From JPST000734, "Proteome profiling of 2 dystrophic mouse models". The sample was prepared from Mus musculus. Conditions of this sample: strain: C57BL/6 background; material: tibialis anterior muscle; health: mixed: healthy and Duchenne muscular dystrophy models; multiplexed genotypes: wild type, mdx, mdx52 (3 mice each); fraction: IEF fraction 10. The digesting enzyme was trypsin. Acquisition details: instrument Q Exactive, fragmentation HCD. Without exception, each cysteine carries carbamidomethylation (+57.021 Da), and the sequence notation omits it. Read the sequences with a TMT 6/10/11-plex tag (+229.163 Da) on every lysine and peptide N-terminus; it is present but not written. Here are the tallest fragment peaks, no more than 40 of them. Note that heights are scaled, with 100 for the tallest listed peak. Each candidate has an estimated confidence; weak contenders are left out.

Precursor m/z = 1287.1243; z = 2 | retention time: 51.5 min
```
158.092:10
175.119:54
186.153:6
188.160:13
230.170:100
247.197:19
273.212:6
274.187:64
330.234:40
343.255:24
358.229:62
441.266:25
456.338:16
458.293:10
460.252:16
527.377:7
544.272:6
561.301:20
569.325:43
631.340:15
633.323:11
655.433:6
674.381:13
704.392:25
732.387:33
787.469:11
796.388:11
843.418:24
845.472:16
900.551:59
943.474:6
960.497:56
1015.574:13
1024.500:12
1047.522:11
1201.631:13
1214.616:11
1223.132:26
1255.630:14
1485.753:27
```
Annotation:
- 175.119: y1 +R
- 274.187: y2 +V
- 460.252: y4 +GE
- 561.301: y5 +T
- 674.381: y6 +L
- 787.469: y7 +L
- 900.551: y8 +L
- 1015.574: y9 +D
- 1201.631: y11 +GE
- 358.229: b1 +Q
- 633.323: b3 +M[Oxidation]Q
- 796.388: b4 +Y
- 1024.500: b6 +LD
- 158.092: y1-NH3
- 544.272: y5-NH3
- 1485.753: y14-CH4SO
- 441.266: b2-CH4SO
- 569.325: b3-CH4SO
- 732.387: b4-CH4SO
- 845.472: b5-CH4SO
- 960.497: b6-CH4SO
- 330.234: a1
- 230.170: cleaved tag
Possible sequences:
1. QM[Oxidation]QYLDSM[Oxidation]NGEDLLLTGEVR (firm, 99%)
Elemental formula: C105[13C]4H178N27[15N]O39S2; Calculated monoisotopic mass: 2572.2352 Da; Error: -0.4 ppm; Organism: Mus musculus; Order not shown by the fragments: M2-Q3, L5-D6, S7-N9, G10-E11, G17-E18